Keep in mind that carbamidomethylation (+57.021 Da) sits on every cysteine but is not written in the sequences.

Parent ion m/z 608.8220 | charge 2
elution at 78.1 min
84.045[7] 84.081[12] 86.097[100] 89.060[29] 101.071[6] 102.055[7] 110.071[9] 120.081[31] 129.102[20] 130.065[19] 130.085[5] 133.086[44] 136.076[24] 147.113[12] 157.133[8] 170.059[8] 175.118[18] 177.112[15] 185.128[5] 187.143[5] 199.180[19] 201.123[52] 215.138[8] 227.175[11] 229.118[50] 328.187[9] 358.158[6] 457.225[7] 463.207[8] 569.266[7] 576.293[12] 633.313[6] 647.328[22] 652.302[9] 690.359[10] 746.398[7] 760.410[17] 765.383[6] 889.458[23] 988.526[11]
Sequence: DLVELALQCR [high, 99%]
Modifications: only the fixed ones | Formula: C51H89N15O17S | Calculated monoisotopic mass: 1215.6282 Da | Precursor error: +1.1 ppm | Bonds covered: 7 of 9 | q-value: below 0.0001 | Protein: Uncharacterized protein (A0A7M7Q1U8) | Protein's organism: Nasonia vitripennis | Neutral mass: 1215.629 Da
Fragment annotation: 175.12 y1; 463.21 y3; 576.29 y4; 647.33 y5; 760.41 y6; 889.46 y7; 988.53 y8; 229.12 b2; 328.19 b3; 457.23 b4; 201.12 a2; 157.13 int LA-CO; 185.13 int LA; 84.05 imm(E-H2O); 86.10 imm(L/I); 101.07 imm(Q); 102.06 imm(E)

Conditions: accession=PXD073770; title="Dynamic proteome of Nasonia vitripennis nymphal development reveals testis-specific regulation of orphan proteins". Material from Nasonia vitripennis was analysed. Proteolysis: trypsin. Acquisition instrument: Q Exactive HF.